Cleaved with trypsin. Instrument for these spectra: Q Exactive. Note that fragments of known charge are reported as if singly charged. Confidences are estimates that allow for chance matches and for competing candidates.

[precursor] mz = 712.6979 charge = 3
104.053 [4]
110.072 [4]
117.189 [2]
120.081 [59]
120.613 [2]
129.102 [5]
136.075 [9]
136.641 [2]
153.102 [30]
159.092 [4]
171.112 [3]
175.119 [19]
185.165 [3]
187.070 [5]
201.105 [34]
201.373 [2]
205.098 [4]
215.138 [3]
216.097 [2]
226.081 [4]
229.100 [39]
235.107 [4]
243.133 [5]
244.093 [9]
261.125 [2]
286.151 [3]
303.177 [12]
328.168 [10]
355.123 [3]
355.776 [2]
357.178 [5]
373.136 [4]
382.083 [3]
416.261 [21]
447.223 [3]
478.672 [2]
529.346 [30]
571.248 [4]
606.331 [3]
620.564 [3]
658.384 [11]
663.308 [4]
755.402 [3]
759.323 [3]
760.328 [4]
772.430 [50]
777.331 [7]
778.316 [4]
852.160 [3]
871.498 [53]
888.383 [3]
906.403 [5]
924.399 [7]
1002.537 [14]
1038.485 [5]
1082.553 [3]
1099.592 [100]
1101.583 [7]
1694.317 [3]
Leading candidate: FGLEGGESFIPMVNEIIQR [99%]
Calculated monoisotopic mass: 2135.0721 Da; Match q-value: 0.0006
Assignments:
104.053  M immonium
120.081  F immonium
171.112  internal GL
175.119  y(1)
187.070  internal EG
201.105  internal PM-CO
205.098  b(2)
215.138  internal LE-CO
216.097  internal NE-CO
226.081  internal NE-H2O
229.100  internal PM
235.107  internal SF
243.133  internal LE
244.093  internal NE
286.151  y(2)-NH3
303.177  y(2)
328.168  internal PMV
357.178  internal NEI
373.136  internal EGGE
416.261  y(3)
447.223  b(4)
529.346  y(4)
658.384  y(5)
755.402  y(6)-NH3
759.323  b(8)-H2O
772.430  y(6)
871.498  y(7)
906.403  b(9)-H2O
1002.537  y(8)
1099.592  y(9)